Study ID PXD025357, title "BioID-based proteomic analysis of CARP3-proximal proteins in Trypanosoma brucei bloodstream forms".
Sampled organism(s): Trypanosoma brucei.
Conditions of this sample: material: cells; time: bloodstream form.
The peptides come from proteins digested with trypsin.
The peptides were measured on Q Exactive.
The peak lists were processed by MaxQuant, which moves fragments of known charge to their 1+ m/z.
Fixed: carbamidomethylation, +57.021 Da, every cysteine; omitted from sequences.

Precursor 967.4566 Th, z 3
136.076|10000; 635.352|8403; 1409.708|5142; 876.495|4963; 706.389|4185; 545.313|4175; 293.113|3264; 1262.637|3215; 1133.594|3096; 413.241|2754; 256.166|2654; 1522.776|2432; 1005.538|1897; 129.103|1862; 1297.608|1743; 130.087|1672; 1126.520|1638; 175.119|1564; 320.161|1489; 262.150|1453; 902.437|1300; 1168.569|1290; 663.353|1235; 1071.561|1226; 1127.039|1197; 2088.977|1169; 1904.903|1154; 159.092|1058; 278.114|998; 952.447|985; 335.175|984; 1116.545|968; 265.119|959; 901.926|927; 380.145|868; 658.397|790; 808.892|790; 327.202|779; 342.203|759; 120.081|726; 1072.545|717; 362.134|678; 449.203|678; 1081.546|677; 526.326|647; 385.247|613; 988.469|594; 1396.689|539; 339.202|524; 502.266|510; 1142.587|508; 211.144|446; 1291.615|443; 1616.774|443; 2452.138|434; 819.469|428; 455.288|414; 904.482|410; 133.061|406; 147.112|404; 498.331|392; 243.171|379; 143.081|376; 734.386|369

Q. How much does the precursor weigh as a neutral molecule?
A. The neutral mass is 2899.348 Da, from (m/z − 1.00728) × 3.

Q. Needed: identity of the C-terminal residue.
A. Lysine (K).

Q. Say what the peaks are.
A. 147.112 [y1 +K] | 335.175 [y3 +GM] | 545.313 [y5 +PL] | 658.397 [y6 +L] | 1081.546 [y10] | 1168.569 [y11 +S] | 1297.608 [y12 +E] | 1396.689 [y13 +V] | 1616.774 [y15 +GY] | 808.892 [y15^2+] | 901.926 [y16^2+ +W] | 952.447 [y17^2+ +T] | 2088.977 [y19 +NA] | 1126.520 [y20^2+ +Y] | 2452.138 [y22 +SI] | 320.161 [b3 +GVY] | 449.203 [b4 +E] | 130.087 [y1-NH3] | 129.103 [a2] | 362.134 [internal-YES-H2O] | 380.145 [internal-YES] | 136.076 [imm(Y)] | 159.092 [imm(W)]

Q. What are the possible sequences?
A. GVYESIYNATWGYVESGHNDLPLGMK
Confidence: firm

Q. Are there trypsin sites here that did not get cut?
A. The peptide contains none.

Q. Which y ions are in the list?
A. y1, y3, y5, y6, y10, y11, y12, y13, y15, y16, y17, y19, y20 and y22.

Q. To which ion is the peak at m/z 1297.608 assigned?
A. The peak at m/z 1297.608 comes from y12, that is, the last 12 residues (ESGHNDLPLGMK), charge 1+.

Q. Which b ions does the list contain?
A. b3 and b4.